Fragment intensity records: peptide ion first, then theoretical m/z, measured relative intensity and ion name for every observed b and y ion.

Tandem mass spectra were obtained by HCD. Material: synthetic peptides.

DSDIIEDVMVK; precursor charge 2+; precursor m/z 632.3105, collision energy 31
147.113 -- 24 (y_1)
203.066 -- 22 (b_2)
246.181 -- 15 (y_2)
296.162 -- 1 (y_5^2)
318.093 -- 100 (b_3)
360.683 -- 1 (y_6^2)
377.222 -- 23 (y_3)
417.225 -- 2 (y_7^2)
431.177 -- 21 (b_4)
476.290 -- 17 (y_4)
544.261 -- 3 (b_5)
591.317 -- 17 (y_5)
673.304 -- 1 (b_6)
720.360 -- 52 (y_6)
788.331 -- 1 (b_7)
833.444 -- 86 (y_7)
887.399 -- 2 (b_8)
946.528 -- 17 (y_8)
1061.555 -- 10 (y_9)
1148.587 -- 1 (y_10)

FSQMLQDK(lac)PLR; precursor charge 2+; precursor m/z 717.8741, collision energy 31
175.119 -- 40 (y_1)
235.108 -- 17 (b_2)
288.203 -- 3 (y_2)
363.166 -- 30 (b_3)
385.256 -- 51 (y_3)
471.274 -- 2 (y_7^2)
494.207 -- 10 (b_4)
536.795 -- 5 (y_8^2)
585.372 -- 43 (y_4)
607.291 -- 5 (b_5)
700.399 -- 54 (y_5)
828.457 -- 100 (y_6)
941.541 -- 94 (y_7)
1050.492 -- 1 (b_8)
1072.582 -- 36 (y_8)
1200.641 -- 10 (y_9)
1287.673 -- 2 (y_10)

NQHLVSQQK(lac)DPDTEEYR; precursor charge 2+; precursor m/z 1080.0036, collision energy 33
175.119 -- 21 (y_1)
243.109 -- 5 (b_2)
338.182 -- 16 (y_2)
380.168 -- 52 (b_3)
467.225 -- 5 (y_3)
493.252 -- 37 (b_4)
592.320 -- 23 (b_5)
596.267 -- 3 (y_4)
679.352 -- 3 (b_6)
697.315 -- 33 (y_5)
807.411 -- 4 (b_7)
812.342 -- 4 (y_6)
909.395 -- 100 (y_7)
935.469 -- 3 (b_8)
958.953 -- 9 (y_15^2)
1024.422 -- 10 (y_8)
1224.538 -- 11 (y_9)
1250.612 -- 8 (b_10)
1352.596 -- 9 (y_10)
1480.655 -- 5 (y_11)
1567.687 -- 37 (y_12)
1666.755 -- 22 (y_13)
1779.840 -- 8 (y_14)

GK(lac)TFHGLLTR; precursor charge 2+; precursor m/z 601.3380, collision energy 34
175.119 -- 100 (y_1)
258.145 -- 41 (b_2)
276.167 -- 11 (y_2)
348.711 -- 40 (y_6^2)
359.193 -- 35 (b_3)
389.251 -- 9 (y_3)
422.245 -- 11 (y_7^2)
472.769 -- 11 (y_8^2)
502.335 -- 12 (y_4)
559.356 -- 100 (y_5)
572.827 -- 13 (y_9^2)
643.320 -- 13 (b_5)
696.415 -- 84 (y_6)
813.425 -- 11 (b_7)
843.484 -- 44 (y_7)
944.531 -- 83 (y_8)

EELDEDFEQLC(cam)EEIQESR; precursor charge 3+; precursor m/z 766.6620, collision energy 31
175.119 -- 71 (y_1)
259.092 -- 53 (b_2)
262.151 -- 94 (y_2)
372.177 -- 6 (b_3)
391.194 -- 56 (y_3)
487.203 -- 11 (b_4)
519.252 -- 100 (y_4)
616.246 -- 5 (b_5)
632.336 -- 48 (y_5)
731.273 -- 5 (b_6)
761.379 -- 72 (y_6)
878.341 -- 59 (b_7)
890.421 -- 80 (y_7)
906.391 -- 8 (y_14^2)
1007.384 -- 4 (b_8)
1050.452 -- 75 (y_8)
1135.443 -- 4 (b_9)
1163.536 -- 37 (y_9)
1291.595 -- 9 (y_10)

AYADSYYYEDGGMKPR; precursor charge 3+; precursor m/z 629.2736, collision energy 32
175.119 -- 21 (y_1)
235.108 -- 100 (b_2)
272.172 -- 24 (y_2)
294.668 -- 3 (y_5^2)
306.145 -- 6 (b_3)
323.179 -- 2 (y_6^2)
380.692 -- 4 (y_7^2)
421.172 -- 1 (b_4)
508.204 -- 2 (b_5)
526.745 -- 23 (y_9^2)
588.329 -- 3 (y_5)
608.277 -- 35 (y_10^2)
645.350 -- 26 (y_6)
689.808 -- 9 (y_11^2)
733.324 -- 13 (y_12^2)
760.377 -- 23 (y_7)
790.838 -- 13 (y_13^2)
826.357 -- 21 (y_14^2)
856.351 -- 2 (b_15^2)
889.420 -- 38 (y_8)
1052.483 -- 57 (y_9)
1215.546 -- 37 (y_10)
1378.610 -- 5 (y_11)
1465.642 -- 1 (y_12)